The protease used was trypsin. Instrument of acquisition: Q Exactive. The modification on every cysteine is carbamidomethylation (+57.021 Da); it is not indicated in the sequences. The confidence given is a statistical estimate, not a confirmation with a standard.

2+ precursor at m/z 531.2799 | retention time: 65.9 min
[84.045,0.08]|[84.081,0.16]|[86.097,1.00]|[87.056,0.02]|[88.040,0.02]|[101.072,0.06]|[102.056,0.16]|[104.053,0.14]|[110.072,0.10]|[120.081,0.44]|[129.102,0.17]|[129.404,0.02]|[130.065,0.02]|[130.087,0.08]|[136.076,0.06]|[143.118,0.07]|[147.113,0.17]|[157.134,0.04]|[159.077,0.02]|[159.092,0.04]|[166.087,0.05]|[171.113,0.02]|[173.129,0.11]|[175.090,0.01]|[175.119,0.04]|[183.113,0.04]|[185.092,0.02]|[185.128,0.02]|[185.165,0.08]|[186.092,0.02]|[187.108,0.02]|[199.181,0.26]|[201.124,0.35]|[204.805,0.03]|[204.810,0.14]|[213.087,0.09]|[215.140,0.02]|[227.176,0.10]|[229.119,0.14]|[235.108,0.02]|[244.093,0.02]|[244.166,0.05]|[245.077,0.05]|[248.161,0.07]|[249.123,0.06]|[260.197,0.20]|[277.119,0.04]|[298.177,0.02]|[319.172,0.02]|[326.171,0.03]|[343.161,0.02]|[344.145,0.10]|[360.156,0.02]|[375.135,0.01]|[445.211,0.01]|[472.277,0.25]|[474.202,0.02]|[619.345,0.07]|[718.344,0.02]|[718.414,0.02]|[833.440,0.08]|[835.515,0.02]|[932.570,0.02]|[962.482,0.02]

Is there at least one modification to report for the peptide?
No, none to report.

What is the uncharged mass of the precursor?
M = (m/z − 1.00728) × 2 = 1060.545 Da.

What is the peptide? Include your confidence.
{"VEDVFPDIK": "99%"}

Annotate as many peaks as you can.
147.113: y1
260.197: y2
472.277: y4
619.345: y5
718.414: y6
833.440: y7
962.482: y8
229.119: b2
344.145: b3
129.102: y1-18
130.087: y1-17
201.124: a2
185.092: PD-28 internal
213.087: PD internal
245.077: ED internal
326.171: PDI internal
360.156: FPD internal
84.045: immonium E-18
84.081: immonium K-17
86.097: immonium L/I
88.040: immonium D
102.056: immonium E
120.081: immonium F

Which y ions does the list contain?
y1, y2, y4, y5, y6, y7 and y8.

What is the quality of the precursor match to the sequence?
The calculated m/z is 531.2793, so the error is +1.1 ppm.